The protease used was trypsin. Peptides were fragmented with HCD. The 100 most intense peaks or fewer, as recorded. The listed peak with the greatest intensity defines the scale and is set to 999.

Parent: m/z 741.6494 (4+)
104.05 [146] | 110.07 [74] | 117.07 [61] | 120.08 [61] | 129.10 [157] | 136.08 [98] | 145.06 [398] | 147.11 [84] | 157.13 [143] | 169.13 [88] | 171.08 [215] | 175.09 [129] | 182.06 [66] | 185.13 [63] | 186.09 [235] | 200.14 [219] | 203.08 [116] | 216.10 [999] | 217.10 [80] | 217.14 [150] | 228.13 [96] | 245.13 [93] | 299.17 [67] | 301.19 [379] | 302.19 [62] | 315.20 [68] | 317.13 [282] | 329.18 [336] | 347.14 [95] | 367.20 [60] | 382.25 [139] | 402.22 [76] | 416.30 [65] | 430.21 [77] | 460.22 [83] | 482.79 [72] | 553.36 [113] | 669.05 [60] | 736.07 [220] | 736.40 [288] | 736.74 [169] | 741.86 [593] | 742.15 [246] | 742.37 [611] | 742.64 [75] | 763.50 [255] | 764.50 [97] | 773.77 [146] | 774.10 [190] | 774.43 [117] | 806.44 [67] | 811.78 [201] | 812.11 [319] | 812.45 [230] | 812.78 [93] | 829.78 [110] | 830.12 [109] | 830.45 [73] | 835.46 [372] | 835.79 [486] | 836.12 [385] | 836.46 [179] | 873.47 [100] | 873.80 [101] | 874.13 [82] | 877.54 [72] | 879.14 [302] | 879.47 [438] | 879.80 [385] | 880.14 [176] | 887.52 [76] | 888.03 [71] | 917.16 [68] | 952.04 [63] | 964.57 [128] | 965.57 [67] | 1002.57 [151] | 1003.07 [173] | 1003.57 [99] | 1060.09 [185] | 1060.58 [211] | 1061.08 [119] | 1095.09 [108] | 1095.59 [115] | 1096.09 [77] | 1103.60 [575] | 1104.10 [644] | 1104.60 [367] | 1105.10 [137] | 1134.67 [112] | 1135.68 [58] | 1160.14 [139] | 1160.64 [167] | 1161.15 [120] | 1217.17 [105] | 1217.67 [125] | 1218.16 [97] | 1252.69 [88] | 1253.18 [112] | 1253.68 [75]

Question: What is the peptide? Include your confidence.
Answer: SGAIMANLSDTEIQREIGISNPLHRLK
Reliability: confident
Other contenders: none

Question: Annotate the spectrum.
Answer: 147.11 [y1], 416.30 [y3], 553.36 [y4], 763.50 [y6], 382.25 [y6(2+)], 877.54 [y7], 964.57 [y8], 482.79 [y8(2+)], 1134.67 [y10], 887.52 [y15(2+)], 952.04 [y16(2+)], 1002.57 [y17(2+)], 1060.09 [y18(2+)], 1103.60 [y19(2+)], 736.07 [y19(3+)], 1160.14 [y20(2+)], 773.77 [y20(3+)], 1217.17 [y21(2+)], 811.78 [y21(3+)], 1252.69 [y22(2+)], 835.46 [y22(3+)], 879.14 [y23(3+)], 145.06 [b2], 216.10 [b3], 329.18 [b4], 460.22 [b5], 129.10 [y1-18], 200.14 [y3-17(2+)], 1095.09 [y19-17(2+)], 117.07 [a2], 301.19 [a4], 157.13 [AI-28 internal], 175.09 [MA-28 internal], 185.13 [AI internal], 186.09 [AN internal], 203.08 [MA internal], 217.14 [IM-28 internal], 228.13 [NL internal], 245.13 [IM internal], 299.17 [ANL internal], 317.13 [MAN internal], 430.21 [IMAN internal], 104.05 [imm. M], 110.07 [imm. H], 217.10 [b3 isotope], 302.19 [a4 isotope], 736.40 [y19(3+) isotope], 736.74 [y19(3+) 2nd isotope], 764.50 [y6 isotope], 774.10 [y20(3+) isotope], 774.43 [y20(3+) 2nd isotope], 812.11 [y21(3+) isotope], 812.45 [y21(3+) 2nd isotope], 812.78 [y21(3+) 3rd isotope], 835.79 [y22(3+) isotope], 836.12 [y22(3+) 2nd isotope], 836.46 [y22(3+) 3rd isotope], 879.47 [y23(3+) isotope], 879.80 [y23(3+) 2nd isotope], 880.14 [y23(3+) 3rd isotope], 888.03 [y15(2+) isotope], 965.57 [y8 isotope], 1003.07 [y17(2+) isotope], 1003.57 [y17(2+) 2nd isotope], 1060.58 [y18(2+) isotope], 1061.08 [y18(2+) 2nd isotope], 1095.59 [y19-17(2+) isotope], 1096.09 [y19-17(2+) 2nd isotope], 1104.10 [y19(2+) isotope], 1104.60 [y19(2+) 2nd isotope], 1105.10 [y19(2+) 3rd isotope], 1135.68 [y10 isotope], 1160.64 [y20(2+) isotope], 1161.15 [y20(2+) 2nd isotope], 1217.67 [y21(2+) isotope], 1218.16 [y21(2+) 2nd isotope], 1253.18 [y22(2+) isotope], 1253.68 [y22(2+) 2nd isotope]

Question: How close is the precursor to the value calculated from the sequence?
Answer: Taking 741.6487 as the calculated m/z, the error equals +0.9 ppm.